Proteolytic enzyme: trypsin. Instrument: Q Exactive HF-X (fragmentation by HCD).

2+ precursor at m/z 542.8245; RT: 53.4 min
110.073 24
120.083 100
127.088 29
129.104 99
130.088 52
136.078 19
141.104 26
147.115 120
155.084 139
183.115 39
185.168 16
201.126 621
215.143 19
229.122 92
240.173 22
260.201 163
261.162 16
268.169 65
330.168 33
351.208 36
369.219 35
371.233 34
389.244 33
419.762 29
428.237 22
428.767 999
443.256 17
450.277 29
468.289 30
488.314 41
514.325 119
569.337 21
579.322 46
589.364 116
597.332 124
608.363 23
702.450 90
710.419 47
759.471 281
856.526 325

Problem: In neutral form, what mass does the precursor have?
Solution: Using (m/z − 1.00728) × 2, the mass is 1083.634 Da.

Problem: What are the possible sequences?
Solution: DLPGLTVEIK
Est. probability: 0.99
Not ruled out: none

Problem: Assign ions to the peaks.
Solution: 127.088 int PG-CO; 129.104 y1-H2O; 130.088 y1-NH3; 147.115 y1; 155.084 int PG; 201.126 a2; 215.143 int LT; 229.122 b2; 260.201 y2; 268.169 int LPG; 330.168 int TVE; 369.219 int PGLT; 371.233 y3-H2O; 389.244 y3; 419.762 y8-H2O²⁺; 428.767 y8²⁺; 443.256 int LTVE; 468.289 int PGLTV; 488.314 y4; 569.337 a6; 579.322 b6-H2O; 589.364 y5; 597.332 b6; 702.450 y6; 759.471 y7; 856.526 y8

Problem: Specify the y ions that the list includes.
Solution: y1, y2, y3, y4, y5, y6, y7 and y8.